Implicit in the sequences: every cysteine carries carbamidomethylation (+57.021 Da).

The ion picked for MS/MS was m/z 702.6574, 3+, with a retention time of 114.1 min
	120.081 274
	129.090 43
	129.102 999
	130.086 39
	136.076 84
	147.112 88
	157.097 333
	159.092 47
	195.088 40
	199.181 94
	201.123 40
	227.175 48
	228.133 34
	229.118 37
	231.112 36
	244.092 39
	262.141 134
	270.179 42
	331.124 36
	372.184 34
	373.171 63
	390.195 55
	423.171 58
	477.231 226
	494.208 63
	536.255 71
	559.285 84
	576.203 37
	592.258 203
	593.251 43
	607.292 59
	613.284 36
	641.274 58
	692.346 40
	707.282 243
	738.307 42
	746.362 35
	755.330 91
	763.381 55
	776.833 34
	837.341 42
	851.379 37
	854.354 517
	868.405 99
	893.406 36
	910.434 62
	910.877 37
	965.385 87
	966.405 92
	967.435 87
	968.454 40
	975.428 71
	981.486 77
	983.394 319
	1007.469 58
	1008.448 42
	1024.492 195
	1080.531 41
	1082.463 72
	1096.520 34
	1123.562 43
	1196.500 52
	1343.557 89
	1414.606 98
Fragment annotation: 129.102: a1, 854.354: y7, 157.097: b1, 983.394: y8, 120.081: immonium F, 707.282: y6, 477.231: y4, 592.258: y5, 1024.492: b9, 262.141: y2, 1414.606: y12, 1343.557: y11, 147.112: y1, 965.385: y8-H2O, 1082.463: y9, 975.428: y17++, 373.171: y3-NH3, 1007.469: b9-NH3, 423.171: int. NNGH, 390.195: y3, 763.381: b7, 1196.500: y10, 1123.562: b10, 270.179: b2, 692.346: b6, 201.123: int. VE-CO, 195.088: int. GH, 244.092: int. QD, 130.086: y1-NH3, 229.118: int. VE, 331.124: int. DSQ, 746.362: b7-NH3, 372.184: y3-H2O, 228.133: int. LN
Sequences that fit:
1. (carb)-ILNNGHAFNVEFDDSQDK | 85%
Mods: carbamylation on the N-terminus
Molecular formula: C90H132N26O33
Intensity explained: 74%
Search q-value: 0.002
Source protein: Carbonic anhydrase 2 (CA2, P00918)
Taxon: Homo sapiens
Observed mass: 2104.950 Da
Residues whose order the peaks leave open: N3-H6

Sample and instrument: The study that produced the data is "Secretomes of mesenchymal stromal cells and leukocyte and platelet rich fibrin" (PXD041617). The sample was obtained from Homo sapiens. Experimental condition: material: L-PRF conditioned medium; extract: conditioned medium, 3 kDa ultrafiltration. Cleavage enzyme: trypsin. Fragmentation by HCD; spectra measured on LTQ Orbitrap Elite.